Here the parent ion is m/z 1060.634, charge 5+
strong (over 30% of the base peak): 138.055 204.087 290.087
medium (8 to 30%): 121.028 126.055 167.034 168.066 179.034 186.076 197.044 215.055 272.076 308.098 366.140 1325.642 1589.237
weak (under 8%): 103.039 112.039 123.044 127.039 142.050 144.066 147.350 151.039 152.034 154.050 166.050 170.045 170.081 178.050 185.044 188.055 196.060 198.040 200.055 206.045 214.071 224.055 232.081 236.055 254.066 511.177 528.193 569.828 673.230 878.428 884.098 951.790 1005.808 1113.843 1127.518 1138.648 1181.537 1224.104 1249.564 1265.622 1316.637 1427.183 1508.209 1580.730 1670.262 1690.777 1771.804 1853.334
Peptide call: no peptide assigned

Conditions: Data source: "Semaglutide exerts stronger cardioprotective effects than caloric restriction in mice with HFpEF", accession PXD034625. The biological material was derived from Mus musculus. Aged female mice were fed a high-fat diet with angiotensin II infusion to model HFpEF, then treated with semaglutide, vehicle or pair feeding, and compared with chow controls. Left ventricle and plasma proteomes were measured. The sample: material: blood plasma. Protein cleavage by trypsin. Frag. method: HCD.